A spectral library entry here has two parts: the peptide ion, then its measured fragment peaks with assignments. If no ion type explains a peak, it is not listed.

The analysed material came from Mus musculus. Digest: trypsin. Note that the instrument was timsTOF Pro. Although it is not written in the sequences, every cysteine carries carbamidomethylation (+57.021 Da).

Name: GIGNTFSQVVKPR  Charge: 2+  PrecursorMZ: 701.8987
272.173	3	y2
400.275	4	y3
443.231	2	b5
499.338	6	y4
531.312	5	y9++
598.409	7	y5
607.842	3	y11-H2O++
692.899	4	precursor-H2O++
709.437	2	y6-NH3
726.466	12	y6
796.478	2	y7-NH3
813.503	36	y7
886.457	3	b9-H2O
960.573	22	y8
1061.632	4	y9
1175.661	2	y10
1232.690	41	y11
1402.790	100	precursor
Assignment confidence: 0.99

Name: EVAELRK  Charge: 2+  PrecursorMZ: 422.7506
286.186	2	y2-NH3
303.216	1	y2
308.699	1	y5++
411.194	1	b4-H2O
413.745	7	precursor-H2O++
416.300	19	y3
470.275	3	AELR internal
527.336	7	y4-H2O
528.315	2	y4-NH3
545.345	25	y4
598.373	3	y5-H2O
599.354	9	y5-NH3
616.382	100	y5
698.394	5	b6
715.454	11	y6
Assignment confidence: 0.99